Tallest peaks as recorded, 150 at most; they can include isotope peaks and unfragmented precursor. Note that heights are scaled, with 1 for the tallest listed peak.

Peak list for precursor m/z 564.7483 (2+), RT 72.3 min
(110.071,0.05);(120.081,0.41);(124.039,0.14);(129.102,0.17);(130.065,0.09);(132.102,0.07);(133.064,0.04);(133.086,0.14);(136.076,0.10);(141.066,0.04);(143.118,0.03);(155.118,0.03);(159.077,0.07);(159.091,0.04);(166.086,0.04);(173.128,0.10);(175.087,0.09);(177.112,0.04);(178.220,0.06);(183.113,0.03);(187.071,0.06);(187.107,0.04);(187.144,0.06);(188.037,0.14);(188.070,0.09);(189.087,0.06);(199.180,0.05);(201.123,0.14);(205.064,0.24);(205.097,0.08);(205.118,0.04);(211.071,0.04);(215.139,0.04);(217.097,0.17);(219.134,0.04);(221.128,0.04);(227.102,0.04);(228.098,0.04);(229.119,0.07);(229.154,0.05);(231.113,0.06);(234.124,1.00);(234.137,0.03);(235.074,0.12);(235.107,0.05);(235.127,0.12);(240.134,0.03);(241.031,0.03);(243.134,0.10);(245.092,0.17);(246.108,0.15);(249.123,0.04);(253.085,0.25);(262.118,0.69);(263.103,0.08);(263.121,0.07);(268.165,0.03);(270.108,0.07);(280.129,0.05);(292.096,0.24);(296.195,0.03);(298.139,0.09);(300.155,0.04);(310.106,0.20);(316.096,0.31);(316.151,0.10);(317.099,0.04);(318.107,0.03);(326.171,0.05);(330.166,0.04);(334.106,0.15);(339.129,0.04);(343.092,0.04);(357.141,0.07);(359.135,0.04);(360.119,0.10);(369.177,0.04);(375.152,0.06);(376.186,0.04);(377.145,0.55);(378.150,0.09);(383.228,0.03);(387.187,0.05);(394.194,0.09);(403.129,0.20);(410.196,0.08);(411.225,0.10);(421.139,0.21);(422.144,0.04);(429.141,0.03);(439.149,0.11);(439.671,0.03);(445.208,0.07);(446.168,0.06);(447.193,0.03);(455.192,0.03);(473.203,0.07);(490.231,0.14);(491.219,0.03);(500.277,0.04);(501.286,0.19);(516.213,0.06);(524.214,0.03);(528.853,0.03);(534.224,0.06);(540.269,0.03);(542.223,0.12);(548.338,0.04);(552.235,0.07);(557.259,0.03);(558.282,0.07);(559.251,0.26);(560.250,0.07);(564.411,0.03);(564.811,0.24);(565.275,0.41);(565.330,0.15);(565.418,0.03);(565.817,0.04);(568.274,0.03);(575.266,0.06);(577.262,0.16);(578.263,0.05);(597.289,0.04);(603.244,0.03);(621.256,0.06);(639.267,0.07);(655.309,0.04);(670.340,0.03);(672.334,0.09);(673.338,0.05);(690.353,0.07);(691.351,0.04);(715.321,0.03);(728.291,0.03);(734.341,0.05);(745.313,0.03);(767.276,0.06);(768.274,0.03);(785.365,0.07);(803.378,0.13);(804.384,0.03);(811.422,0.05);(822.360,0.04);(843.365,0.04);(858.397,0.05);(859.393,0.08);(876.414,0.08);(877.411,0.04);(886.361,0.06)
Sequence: NFDLSIEGM(ox)S (99%)
Modifications: oxidation on M9
Chemical formula: C47H73N11O19S
Theoretical neutral mass: 1127.4805 Da
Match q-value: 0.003
Protein's organism: Homo sapiens
Neutral mass: 1127.482 Da
Order not shown by the fragments: N1-F2, M9-S10
Assignments:
120.081: imm. F
159.077: internal EG-CO
173.128: internal LS-CO
183.113: internal LS-H2O
187.071: internal EG
189.087: y2-CH4SO
201.123: internal LS
205.064: internal GM(ox)
215.139: internal IE-CO
229.119: internal DL
234.124: a2
235.074: y2-H2O
235.107: internal FD-CO
243.134: internal IE
245.092: b2-NH3
246.108: y3-CH4SO
253.085: y2
262.118: b2
263.103: internal FD
263.121: b2 M+1
292.096: y3-H2O
298.139: internal DLS-H2O
300.155: internal IEG
310.106: y3
316.096: internal EGM(ox)-H2O
316.151: internal DLS
317.099: internal EGM(ox)-H2O M+1
330.166: internal SIE
334.106: internal EGM(ox)
359.135: b3-H2O
360.119: b3-NH3
375.152: y4-CH4SO
376.186: internal FDL
377.145: b3
378.150: b3 M+1
387.187: internal SIEG
421.139: y4-H2O
422.144: y4-H2O M+1
439.149: y4
447.193: internal IEGM(ox)
473.203: b4-NH3
490.231: b4
534.224: y5-H2O
552.235: y5
559.251: b5-H2O
560.250: b5-H2O M+1
575.266: y6-CH4SO
577.262: b5
578.263: b5 M+1
621.256: y6-H2O
639.267: y6
672.334: b6-H2O
673.338: b6-H2O M+1
690.353: b6
691.351: b6 M+1
734.341: y7-H2O
803.378: y8-CH4SO
804.384: y8-CH4SO M+1
858.397: b8-H2O
859.393: b8-NH3
876.414: b8
877.411: b8 M+1

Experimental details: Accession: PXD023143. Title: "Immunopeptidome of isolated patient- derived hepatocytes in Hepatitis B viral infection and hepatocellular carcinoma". Sample organism: Homo sapiens. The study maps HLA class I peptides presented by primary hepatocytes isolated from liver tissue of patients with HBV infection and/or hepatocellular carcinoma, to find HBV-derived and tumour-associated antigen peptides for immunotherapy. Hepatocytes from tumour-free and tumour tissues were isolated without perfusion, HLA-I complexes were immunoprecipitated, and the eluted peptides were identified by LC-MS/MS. Sample details: extract: HLA-I bound peptides (immunoprecipitation). Enzyme: none (no digestion step). The instrument was Orbitrap Fusion Lumos, and the fragmentation method was HCD.